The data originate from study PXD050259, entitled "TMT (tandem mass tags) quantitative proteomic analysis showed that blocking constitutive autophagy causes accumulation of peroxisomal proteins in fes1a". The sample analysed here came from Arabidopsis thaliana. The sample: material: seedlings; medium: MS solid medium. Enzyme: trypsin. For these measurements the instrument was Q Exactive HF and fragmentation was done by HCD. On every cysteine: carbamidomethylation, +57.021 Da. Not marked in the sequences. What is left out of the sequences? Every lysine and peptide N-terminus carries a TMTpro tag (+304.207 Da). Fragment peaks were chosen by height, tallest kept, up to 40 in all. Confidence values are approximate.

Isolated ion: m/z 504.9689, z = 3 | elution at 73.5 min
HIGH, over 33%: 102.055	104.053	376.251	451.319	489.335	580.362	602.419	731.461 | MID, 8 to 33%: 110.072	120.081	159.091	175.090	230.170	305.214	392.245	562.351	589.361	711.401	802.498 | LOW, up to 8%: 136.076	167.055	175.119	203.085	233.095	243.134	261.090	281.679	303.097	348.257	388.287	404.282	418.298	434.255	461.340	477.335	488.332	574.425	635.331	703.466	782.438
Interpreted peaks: y1 = 451.319; y2 = 580.362; y3 = 711.401; y4 = 782.438; b1 = 376.251; b2 = 489.335; b3 = 602.419; b4 = 731.461; b5 = 802.498; y2-H2O = 562.351; y2-H2O^2 = 281.679; a1 = 348.257; a2 = 461.340; a3 = 574.425; a4 = 703.466; internal-AM-CO = 175.090; internal-AM = 203.085; internal-ME-CO = 233.095; internal-IE = 243.134; internal-ME = 261.090; Imm-E = 102.055; Imm-M = 104.053; cleaved tag = 305.214
First choice: ALIEAMEK (near certain, 99%)
Modifications: only the fixed ones | Calculated monoisotopic mass: 1511.8878 Da | Share of listed intensity explained: 81% | Bonds covered: 7 of 7 | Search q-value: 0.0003